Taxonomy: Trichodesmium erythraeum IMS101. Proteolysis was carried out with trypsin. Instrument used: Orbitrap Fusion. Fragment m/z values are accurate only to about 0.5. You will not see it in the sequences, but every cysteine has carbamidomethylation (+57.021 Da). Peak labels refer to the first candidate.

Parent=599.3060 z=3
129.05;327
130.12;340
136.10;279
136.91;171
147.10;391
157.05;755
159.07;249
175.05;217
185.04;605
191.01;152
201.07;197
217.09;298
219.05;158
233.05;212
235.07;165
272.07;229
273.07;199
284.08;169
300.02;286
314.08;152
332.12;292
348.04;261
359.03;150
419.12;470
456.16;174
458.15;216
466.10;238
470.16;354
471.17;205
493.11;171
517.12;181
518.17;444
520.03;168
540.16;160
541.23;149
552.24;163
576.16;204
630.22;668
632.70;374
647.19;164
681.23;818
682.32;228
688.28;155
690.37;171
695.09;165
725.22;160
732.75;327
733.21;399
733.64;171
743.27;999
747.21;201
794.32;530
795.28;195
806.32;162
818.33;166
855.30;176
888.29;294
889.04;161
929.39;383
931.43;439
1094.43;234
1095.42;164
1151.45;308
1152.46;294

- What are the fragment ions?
  147.10 [y1] | 419.12 [y4] | 518.17 [y5] | 681.23 [y6] | 794.32 [y7] | 931.43 [y8] | 466.10 [y8(2+)] | 1094.43 [y9] | 1151.45 [y10] | 576.16 [y10(2+)] | 632.70 [y11(2+)] | 806.32 [y14(2+)] | 185.04 [b2] | 129.05 [y1-18] | 688.28 [y12-18(2+)] | 157.05 [a2] | 314.08 [b3-18 or y3-18] | 332.12 [y3 or b3] | 732.75 [y13(2+) or b13(2+)] | 136.10 [Imm-Y] | 682.32 [y6 13C] | 795.28 [y7 13C] | 1095.42 [y9 13C]

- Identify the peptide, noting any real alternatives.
  SPFAELGYHIYVSGQK - 99%

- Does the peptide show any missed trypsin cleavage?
  Zero missed sites.